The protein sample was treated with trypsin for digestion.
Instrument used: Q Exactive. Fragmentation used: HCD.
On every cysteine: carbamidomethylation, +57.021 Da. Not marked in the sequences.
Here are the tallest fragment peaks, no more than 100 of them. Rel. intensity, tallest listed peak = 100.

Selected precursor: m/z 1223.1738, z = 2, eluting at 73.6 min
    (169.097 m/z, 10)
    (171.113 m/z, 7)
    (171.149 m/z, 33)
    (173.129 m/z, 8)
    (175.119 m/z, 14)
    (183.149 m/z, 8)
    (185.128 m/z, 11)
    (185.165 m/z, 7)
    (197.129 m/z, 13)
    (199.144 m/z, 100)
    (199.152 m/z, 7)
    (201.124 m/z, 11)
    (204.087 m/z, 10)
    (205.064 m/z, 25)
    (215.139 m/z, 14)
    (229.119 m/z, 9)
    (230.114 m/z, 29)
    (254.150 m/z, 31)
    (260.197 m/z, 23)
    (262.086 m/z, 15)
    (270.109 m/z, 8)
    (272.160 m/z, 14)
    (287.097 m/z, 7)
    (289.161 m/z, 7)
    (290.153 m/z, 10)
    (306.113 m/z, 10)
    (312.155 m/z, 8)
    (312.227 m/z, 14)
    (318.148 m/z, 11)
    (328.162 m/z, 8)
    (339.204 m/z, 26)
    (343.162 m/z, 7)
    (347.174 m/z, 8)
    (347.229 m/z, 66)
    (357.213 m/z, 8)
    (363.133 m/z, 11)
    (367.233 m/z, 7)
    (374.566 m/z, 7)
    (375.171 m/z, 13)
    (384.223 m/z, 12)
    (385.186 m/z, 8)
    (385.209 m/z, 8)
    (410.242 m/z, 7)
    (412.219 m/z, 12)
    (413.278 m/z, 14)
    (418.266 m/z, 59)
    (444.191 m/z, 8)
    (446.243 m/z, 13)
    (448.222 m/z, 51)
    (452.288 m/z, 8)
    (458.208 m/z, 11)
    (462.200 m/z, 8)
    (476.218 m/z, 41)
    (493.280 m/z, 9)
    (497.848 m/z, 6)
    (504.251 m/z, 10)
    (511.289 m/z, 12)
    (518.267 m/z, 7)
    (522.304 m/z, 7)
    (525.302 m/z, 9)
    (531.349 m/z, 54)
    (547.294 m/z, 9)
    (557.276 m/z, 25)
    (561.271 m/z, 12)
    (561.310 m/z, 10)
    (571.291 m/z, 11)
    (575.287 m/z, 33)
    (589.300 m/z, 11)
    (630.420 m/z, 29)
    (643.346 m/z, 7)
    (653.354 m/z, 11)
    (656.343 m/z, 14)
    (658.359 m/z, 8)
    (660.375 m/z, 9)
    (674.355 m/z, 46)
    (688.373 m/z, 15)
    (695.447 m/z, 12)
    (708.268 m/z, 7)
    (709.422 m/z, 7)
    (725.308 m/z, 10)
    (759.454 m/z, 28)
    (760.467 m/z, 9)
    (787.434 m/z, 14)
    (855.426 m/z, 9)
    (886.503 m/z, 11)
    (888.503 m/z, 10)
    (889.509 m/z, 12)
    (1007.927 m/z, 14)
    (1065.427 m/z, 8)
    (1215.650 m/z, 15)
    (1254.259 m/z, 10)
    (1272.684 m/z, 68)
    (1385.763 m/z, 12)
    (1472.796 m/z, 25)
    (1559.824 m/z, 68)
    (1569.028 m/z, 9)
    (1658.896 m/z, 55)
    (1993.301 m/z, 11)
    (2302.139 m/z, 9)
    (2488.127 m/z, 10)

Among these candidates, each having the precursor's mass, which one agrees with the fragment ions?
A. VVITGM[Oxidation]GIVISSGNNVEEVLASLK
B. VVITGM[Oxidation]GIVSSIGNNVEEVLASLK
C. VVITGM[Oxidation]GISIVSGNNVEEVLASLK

B, peptide VVITGM[Oxidation]GIVSSIGNNVEEVLASLK.

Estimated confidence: 99%
Peaks accounted for:
mz,ion
171.113,internal GI
171.149,a2
173.129,internal SI-CO
185.128,internal LA
197.129,internal IT-H2O
199.144,b2
201.124,internal SI
205.064,internal GM[Oxidation]
215.139,internal IT
229.119,internal VE
254.150,internal ITG-H2O
260.197,y2
262.086,internal GM[Oxidation]G
272.160,internal ITG
306.113,internal TGM[Oxidation]
312.227,b3
318.148,internal M[Oxidation]GI
328.162,internal NNV
343.162,internal NVE
347.229,y3
357.213,internal GIVS
363.133,internal TGM[Oxidation]G
375.171,internal GM[Oxidation]GI
385.186,internal GNNV
413.278,b4
418.266,y4
452.288,b5-H2O
531.349,y5
630.420,y6
656.343,b7-H2O
674.355,b7
759.454,y7
787.434,b8
886.503,b9
888.503,y8
889.509,y8 13C
1215.650,y11
1272.684,y12
1385.763,y13
1472.796,y14
1559.824,y15
1658.896,y16